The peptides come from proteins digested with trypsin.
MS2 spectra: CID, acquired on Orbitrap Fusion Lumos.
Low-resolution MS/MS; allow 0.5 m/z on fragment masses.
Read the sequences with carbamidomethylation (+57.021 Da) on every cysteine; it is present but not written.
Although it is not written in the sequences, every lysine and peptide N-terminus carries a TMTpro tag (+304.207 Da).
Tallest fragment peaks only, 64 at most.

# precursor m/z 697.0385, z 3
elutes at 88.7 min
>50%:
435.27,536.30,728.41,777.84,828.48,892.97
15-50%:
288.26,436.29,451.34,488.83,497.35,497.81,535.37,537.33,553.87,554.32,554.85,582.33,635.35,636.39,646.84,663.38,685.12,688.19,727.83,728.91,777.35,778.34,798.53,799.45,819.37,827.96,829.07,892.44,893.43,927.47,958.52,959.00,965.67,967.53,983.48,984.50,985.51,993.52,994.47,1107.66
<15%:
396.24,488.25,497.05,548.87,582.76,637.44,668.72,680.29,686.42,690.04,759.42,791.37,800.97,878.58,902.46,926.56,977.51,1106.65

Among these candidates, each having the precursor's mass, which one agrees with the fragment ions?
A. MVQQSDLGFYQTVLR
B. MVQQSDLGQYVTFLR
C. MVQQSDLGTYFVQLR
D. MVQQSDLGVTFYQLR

B

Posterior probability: 0.99
Explained peaks: 288.26 y2 +LR; 435.27 y3 +F; 536.30 y4 +T; 635.35 y5 +V; 798.53 y6 +Y; 926.56 y7 +Q; 983.48 y8 +G; 548.87 y9++ +L; 778.34 y13++; 535.37 b2 +MV; 663.38 b3 +Q; 791.37 b4 +Q; 878.58 b5 +S; 993.52 b6 +D; 1106.65 b7 +L; 553.87 b7++; 582.33 b8++ +G; 727.83 b10++ +QY; 777.35 b11++ +V; 892.44 b13-H2O++; 537.33 y4 isotope; 636.39 y5 isotope